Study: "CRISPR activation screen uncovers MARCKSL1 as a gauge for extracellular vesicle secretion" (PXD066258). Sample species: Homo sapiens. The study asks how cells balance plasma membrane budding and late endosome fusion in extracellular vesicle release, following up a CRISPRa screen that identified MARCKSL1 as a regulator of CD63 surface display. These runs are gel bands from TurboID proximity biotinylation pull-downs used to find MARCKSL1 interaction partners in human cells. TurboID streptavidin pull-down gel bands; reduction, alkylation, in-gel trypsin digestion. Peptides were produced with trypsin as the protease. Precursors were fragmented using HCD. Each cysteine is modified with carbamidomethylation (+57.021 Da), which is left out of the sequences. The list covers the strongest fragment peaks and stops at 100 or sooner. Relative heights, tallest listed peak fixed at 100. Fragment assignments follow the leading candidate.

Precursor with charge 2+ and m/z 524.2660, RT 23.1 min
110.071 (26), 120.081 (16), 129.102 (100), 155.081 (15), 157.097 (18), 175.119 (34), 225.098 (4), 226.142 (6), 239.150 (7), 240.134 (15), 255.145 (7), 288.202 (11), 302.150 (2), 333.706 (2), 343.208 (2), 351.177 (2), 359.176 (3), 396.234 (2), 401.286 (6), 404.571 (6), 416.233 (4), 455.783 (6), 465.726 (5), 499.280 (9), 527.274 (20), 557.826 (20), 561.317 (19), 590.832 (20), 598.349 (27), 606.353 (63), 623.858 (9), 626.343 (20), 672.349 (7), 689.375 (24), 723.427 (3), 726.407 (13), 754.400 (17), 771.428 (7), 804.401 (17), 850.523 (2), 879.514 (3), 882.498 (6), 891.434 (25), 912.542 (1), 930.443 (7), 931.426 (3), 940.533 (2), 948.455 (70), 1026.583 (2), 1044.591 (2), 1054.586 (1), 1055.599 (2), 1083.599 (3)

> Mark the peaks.
| m/z | ion |
|---|---|
| 175.119 | y1 +R |
| 288.202 | y2 +L |
| 401.286 | y3 +L |
| 561.317 | y4 +C |
| 689.375 | y5 +Q |
| 804.401 | y6 +D |
| 891.434 | y7 +S |
| 948.455 | y8 +G |
| 157.097 | b2 +VG |
| 672.349 | y5-NH3 |
| 930.443 | y8-H2O |
| 931.426 | y8-NH3 |
| 465.726 | y8-H2O(2+) |
| 129.102 | a2 |

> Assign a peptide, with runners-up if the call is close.
VGSDQCLLR
How sure: 0.99
Other candidates: nothing close

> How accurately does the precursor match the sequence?
Against the calculated m/z of 524.2662, the error is -0.4 ppm.

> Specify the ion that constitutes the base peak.
The ion observed at m/z 129.102 is a2. It represents the first 2 residues (VG), charge 1+, minus CO.

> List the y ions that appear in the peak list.
y1, y2, y3, y4, y5, y6, y7 and y8.

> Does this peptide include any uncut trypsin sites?
None.